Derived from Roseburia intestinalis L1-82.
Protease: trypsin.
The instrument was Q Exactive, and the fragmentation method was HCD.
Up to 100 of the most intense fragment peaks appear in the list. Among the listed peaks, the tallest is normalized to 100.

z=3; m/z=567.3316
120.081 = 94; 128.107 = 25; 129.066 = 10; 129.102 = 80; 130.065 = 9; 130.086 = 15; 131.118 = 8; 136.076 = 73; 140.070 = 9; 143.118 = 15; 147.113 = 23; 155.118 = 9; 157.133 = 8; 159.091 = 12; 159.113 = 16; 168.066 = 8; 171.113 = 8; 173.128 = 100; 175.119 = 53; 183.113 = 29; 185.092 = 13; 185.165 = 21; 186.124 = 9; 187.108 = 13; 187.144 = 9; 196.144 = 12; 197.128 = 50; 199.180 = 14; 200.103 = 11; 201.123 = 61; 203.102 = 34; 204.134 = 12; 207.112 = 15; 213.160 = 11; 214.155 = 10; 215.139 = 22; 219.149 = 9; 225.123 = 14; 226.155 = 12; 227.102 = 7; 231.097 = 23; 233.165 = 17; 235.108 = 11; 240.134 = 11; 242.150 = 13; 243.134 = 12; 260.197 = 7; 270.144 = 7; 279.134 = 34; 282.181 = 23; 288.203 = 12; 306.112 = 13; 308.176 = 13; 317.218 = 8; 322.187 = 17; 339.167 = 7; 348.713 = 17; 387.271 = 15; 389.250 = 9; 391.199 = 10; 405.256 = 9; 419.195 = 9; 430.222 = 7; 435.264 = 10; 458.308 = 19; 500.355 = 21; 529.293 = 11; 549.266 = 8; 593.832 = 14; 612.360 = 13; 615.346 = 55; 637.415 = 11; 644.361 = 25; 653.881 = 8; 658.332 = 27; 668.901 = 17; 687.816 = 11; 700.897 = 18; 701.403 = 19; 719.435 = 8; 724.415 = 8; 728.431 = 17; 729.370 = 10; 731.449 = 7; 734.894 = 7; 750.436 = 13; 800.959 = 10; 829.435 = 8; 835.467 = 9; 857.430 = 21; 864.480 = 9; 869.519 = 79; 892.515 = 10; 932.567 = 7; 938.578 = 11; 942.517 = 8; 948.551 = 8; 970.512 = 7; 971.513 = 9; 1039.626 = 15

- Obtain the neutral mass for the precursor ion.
  Subtract 1.00728 from the m/z and multiply the result by 3: 1698.973 Da.

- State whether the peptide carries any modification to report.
  Yes, as follows: oxidation on M6.

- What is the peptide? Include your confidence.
  VTVLTM[Oxidation]GLPKADAVLR, secure

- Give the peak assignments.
  a2	173.128
y8	869.519
b2	201.123
y1	175.119
b2-H2O	183.113
b3-H2O	282.181
y4	458.308
y13²⁺ iso1	701.403
y13²⁺	700.897
y13-CH4SO²⁺	668.901
y3	387.271
y10	1039.626
y11²⁺	593.832
y14²⁺	750.436
TM[Oxidation]G internal	306.112
y2	288.203
y8²⁺	435.264
y15²⁺	800.959
LTM[Oxidation]G internal	419.195

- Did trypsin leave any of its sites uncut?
  1: after K10.

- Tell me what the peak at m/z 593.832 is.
  m/z 593.832, ion y11²⁺, the last 11 residues (MGLPKADAVLR), charge 2+.